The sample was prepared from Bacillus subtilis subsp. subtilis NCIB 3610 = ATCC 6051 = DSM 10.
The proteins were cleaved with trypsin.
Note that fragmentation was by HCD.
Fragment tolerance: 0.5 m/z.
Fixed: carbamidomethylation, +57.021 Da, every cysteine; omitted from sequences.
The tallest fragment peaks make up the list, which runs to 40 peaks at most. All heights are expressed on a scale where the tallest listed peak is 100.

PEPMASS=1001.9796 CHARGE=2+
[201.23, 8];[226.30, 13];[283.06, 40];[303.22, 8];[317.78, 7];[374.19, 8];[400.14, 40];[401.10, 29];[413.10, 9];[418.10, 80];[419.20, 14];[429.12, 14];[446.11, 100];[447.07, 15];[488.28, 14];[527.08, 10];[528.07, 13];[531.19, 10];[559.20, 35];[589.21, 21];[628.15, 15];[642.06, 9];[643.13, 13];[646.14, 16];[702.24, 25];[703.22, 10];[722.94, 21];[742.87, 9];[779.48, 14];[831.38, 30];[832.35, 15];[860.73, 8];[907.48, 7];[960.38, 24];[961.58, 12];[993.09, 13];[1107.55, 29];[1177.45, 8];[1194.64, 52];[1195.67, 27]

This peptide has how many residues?
The peptide has 17 residues.

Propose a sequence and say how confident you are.
  [Gln->pyro-Glu]-QNGYLSYSFEELTNARK, 0.99

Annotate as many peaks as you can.
y2 303.22, y3 374.19, y4 488.28, y5 589.21, y6 702.24, y7 831.38, y8 960.38, y9 1107.55, y10 1194.64, y12^2 722.94, y13^2 779.48, b3 283.06, b4 446.11, b5 559.20, b6 646.14, y10-NH3 1177.45, b4-NH3 429.12, b6-H2O 628.15, a4 418.10, a5 531.19, parent-H2O^2 993.09, b4 M+1 447.07, y6 M+1 703.22, y7 M+1 832.35, y8 M+1 961.58, y10 M+1 1195.67

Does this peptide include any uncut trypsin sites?
1 missed, following R16.

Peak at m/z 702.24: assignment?
m/z 702.24: y6, the last 6 residues (LTNARK), charge 1+.

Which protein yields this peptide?
Uncharacterized oxidoreductase YqkF (yqkF, P54569), residues 218 to 234.

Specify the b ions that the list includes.
b3, b4, b5 and b6.